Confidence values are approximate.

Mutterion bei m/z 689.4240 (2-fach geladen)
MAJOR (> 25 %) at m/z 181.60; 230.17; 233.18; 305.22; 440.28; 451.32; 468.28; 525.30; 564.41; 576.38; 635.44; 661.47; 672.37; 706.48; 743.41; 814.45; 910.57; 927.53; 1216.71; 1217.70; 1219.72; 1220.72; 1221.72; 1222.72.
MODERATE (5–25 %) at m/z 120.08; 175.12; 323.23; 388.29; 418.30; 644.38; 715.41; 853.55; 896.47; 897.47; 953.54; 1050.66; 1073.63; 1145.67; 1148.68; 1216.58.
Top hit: (tmtpro)-YGFAALK(tmtpro)
Estimated confidence: 0.98
Mods: a TMTpro tag on the N-terminus and a TMTpro tag on K7 | Chemical formula: C54[13C]14H106N10[15N]4O15 | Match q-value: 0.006 | Protein: Xylosyl- and glucuronyltransferase LARGE1 (Large1, Q9Z1M7) | Taxon: Mus musculus | Measured neutral mass: 1376.833 Da | Order taken from the database: none
Explained peaks: {"imm(F)": 120.08, "tag ion": 305.22, "a1": 440.28, "y1": 451.32, "b1": 468.28, "b2": 525.30, "y2": 564.41, "y3": 635.44, "a3": 644.38, "b3": 672.37, "y4": 706.48, "a4": 715.41, "b4": 743.41, "b5": 814.45, "y5": 853.55, "y6": 910.57, "b6": 927.53}

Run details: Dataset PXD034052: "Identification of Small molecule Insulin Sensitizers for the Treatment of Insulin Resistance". Derived from Mus musculus. Sample details: multiplex: pooled TMTpro-16plex channels of mixed experimental conditions. Digestion enzyme: trypsin. Instrument: Orbitrap Eclipse (fragmentation by HCD).